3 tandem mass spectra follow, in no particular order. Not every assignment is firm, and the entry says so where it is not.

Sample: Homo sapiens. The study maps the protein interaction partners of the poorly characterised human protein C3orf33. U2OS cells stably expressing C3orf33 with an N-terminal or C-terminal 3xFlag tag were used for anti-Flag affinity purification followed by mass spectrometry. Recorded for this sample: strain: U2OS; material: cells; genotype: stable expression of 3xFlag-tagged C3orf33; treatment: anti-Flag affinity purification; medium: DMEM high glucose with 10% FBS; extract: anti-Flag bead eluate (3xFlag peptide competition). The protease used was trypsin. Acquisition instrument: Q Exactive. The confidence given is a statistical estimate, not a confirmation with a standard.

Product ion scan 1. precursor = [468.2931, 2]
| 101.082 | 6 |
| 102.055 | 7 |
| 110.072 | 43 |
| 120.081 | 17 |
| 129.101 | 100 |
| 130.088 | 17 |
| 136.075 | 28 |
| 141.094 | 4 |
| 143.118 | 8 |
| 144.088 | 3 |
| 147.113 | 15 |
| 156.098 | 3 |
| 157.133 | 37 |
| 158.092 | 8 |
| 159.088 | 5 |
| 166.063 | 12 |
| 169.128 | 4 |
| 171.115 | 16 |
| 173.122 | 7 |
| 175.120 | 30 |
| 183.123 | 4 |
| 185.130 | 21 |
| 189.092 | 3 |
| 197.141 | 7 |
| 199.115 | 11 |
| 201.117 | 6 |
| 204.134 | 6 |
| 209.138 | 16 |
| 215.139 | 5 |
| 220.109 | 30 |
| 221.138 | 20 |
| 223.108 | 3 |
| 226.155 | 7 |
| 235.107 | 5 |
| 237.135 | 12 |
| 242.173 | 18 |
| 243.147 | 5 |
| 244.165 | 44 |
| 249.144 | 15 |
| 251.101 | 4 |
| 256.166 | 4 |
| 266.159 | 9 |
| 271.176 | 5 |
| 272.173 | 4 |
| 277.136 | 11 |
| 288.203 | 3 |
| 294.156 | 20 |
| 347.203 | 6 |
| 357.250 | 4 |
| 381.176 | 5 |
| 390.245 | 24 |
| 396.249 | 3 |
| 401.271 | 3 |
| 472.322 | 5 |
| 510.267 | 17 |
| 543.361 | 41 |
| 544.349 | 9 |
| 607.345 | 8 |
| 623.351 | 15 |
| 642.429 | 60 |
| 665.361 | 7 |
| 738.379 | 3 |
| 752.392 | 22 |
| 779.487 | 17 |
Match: [Carbamidomethyl]-VHVAALLR
Match confidence: fairly high, 85%
Alternatives: none
Molecular formula: C42H74N14O10; Backbone bonds with an ion: 6 of 7; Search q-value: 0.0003
Peak assignments:
  129.101 a1
  642.429 y6
  110.072 Imm-H
  543.361 y5
  175.120 y1
  390.245 y7^2
  294.156 b2
  779.487 y7
  266.159 a2
  158.092 y1-NH3
  271.176 y2-NH3
  472.322 y4
  256.166 int(AAL)
  288.203 y2

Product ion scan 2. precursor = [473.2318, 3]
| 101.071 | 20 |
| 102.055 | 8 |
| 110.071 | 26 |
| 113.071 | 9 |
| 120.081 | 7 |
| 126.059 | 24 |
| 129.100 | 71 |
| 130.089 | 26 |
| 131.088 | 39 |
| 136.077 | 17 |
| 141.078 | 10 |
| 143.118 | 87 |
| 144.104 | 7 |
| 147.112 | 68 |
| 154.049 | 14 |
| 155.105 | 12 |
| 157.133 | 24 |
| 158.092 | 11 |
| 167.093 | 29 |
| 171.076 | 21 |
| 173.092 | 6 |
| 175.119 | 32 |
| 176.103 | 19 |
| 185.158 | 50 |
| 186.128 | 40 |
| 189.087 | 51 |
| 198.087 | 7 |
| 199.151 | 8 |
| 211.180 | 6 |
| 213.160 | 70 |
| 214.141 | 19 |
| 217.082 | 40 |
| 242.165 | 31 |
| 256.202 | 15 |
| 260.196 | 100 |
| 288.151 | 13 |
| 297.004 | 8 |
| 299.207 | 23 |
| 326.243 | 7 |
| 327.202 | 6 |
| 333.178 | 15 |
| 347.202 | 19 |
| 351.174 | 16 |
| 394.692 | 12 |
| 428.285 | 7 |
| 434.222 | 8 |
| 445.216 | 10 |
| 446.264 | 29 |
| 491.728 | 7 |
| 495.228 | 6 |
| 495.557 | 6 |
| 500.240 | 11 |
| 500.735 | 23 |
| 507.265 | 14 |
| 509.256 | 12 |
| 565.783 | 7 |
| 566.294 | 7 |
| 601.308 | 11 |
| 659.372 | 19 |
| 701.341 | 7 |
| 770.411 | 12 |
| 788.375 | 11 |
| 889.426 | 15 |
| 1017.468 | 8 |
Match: SEAIQTSH[Carbamidomethyl]FQGR
Match confidence: fairly high, 90%
Alternatives: none
Molecular formula: C59H92N20O21; Backbone bonds with an ion: 8 of 11; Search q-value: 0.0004
Peak assignments:
  189.087 a2
  217.082 b2
  175.119 y1
  110.071 Imm-H
  500.735 y8-NH3^2
  101.071 Imm-Q
  351.174 y5^2
  889.426 y7
  507.265 y4
  394.692 y6^2
  509.256 y8^2
  601.308 y10^2
  500.240 y8-H2O^2
  158.092 y1-NH3
  788.375 y6
  445.216 y7^2
  102.055 Imm-E
  1017.468 y8
  120.081 Imm-F
  565.783 y9^2
  701.341 y5

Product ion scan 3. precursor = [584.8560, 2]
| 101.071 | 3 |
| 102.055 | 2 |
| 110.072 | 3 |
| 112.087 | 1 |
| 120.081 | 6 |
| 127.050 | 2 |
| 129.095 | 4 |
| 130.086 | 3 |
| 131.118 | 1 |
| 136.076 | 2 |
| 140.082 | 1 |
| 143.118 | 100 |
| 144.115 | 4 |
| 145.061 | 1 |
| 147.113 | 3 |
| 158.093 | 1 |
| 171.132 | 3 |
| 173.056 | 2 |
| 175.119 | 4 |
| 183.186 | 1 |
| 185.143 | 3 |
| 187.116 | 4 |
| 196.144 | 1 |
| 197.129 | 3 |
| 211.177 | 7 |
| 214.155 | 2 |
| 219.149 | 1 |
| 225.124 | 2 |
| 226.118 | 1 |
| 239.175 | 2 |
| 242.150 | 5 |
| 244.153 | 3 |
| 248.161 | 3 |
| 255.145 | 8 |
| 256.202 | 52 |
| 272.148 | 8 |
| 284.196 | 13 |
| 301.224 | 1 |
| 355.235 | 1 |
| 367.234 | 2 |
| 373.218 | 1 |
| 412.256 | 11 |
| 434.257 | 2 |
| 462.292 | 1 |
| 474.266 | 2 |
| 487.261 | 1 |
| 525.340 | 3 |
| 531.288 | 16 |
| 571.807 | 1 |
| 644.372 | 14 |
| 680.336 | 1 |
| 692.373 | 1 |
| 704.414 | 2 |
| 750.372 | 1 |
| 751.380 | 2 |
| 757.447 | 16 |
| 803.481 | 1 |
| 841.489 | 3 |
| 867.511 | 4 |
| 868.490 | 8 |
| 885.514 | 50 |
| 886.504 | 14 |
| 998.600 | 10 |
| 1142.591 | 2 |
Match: [Carbamidomethyl]-IIQLLGTTPR
Match confidence: medium, 80%
Alternatives: none
Peak assignments:
  143.118 a1
  256.202 a2
  885.514 y8
  531.288 y5
  644.372 y6
  284.196 b2
  412.256 b3
  998.600 y9
  868.490 y8-NH3
  255.145 y2-NH3
  242.150 int(IQ)
  175.119 y1
  867.511 y8-H2O
  101.071 Imm-Q
  525.340 b4
  214.155 int(IQ-CO)
  474.266 y4
  434.257 y8-H2O^2
  355.235 int(IQL)
  373.218 y3
  112.087 Imm-R-NH3
  158.093 y1-NH3